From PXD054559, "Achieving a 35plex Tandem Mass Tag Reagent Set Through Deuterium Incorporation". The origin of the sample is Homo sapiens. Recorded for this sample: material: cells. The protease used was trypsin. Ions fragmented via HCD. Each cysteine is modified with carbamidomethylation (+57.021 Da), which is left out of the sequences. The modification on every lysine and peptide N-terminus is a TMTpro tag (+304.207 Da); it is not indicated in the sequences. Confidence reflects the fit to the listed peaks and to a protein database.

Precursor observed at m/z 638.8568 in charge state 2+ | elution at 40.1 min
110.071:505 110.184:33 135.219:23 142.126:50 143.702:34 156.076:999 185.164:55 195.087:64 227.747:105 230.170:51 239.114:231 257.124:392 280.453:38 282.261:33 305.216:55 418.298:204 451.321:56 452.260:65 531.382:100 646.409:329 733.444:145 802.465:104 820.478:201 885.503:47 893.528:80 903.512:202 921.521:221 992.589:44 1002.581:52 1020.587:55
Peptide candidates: {"LLDSSTVTH": "99%"}
Mods: only the fixed ones
Error: -0.4 ppm
Explained intensity: 86%
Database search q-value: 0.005
From protein: Proteasome subunit alpha type-6 (PSMA6, P60900)
Species: Homo sapiens
Order not fixed by the main ion series: none
Annotation:
110.071 505 imm H
110.184 33 none
135.219 23 none
142.126 50 none
143.702 34 none
156.076 999 y1
185.164 55 none
195.087 64 none
227.747 105 none
230.170 51 none
239.114 231 y2-H2O
257.124 392 y2
280.453 38 none
282.261 33 none
305.216 55 whole tag
418.298 204 b1
451.321 56 none
452.260 65 none
531.382 100 b2
646.409 329 b3
733.444 145 b4
802.465 104 b5-H2O
820.478 201 b5
885.503 47 none
893.528 80 a6
903.512 202 b6-H2O
921.521 221 b6
992.589 44 a7
1002.581 52 b7-H2O
1020.587 55 b7